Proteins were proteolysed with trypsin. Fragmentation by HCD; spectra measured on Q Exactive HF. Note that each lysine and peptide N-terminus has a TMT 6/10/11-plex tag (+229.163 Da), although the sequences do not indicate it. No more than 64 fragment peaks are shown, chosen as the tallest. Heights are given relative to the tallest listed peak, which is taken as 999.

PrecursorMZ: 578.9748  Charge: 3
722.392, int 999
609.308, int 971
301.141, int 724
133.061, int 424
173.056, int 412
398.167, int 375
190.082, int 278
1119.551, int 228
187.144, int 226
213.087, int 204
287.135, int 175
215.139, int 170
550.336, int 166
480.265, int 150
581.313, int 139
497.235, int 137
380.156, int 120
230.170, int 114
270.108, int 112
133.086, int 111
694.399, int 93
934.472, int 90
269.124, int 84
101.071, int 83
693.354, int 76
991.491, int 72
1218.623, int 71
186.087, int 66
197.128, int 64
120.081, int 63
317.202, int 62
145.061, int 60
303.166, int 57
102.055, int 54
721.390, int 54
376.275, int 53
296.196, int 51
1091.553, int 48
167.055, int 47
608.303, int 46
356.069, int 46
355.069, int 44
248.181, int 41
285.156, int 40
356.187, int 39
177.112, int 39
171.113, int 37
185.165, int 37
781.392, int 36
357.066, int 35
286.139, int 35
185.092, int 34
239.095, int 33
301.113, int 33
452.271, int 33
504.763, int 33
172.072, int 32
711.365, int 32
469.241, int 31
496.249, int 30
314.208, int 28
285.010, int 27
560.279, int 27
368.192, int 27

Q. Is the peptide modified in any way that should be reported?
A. Nope.

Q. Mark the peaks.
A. 101.071 [imm Q], 102.055 [imm E], 133.061 [y1], 171.113 [internal IG], 172.072 [y2-18], 173.056 [y2-17], 185.092 [internal PD-28], 186.087 [internal GQ], 187.144 [internal IT-28], 190.082 [y2], 197.128 [internal IT-18], 213.087 [internal PD], 215.139 [internal IT], 230.170 [tag ion], 270.108 [internal PDG], 285.156 [y3-18], 286.139 [y3-17], 296.196 [internal VIT-18], 301.113 [internal DGQ], 303.166 [y3], 314.208 [internal VIT], 317.202 [b1], 398.167 [internal PDGQ], 452.271 [a2], 480.265 [b2], 497.235 [internal PDGQV], 581.313 [a3], 609.308 [b3], 694.399 [a4], 722.392 [b4], 934.472 [b6], 991.491 [b7], 1091.553 [a8], 1119.551 [b8], 1218.623 [b9]

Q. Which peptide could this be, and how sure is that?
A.
  SYELPDGQVITIGN	0.99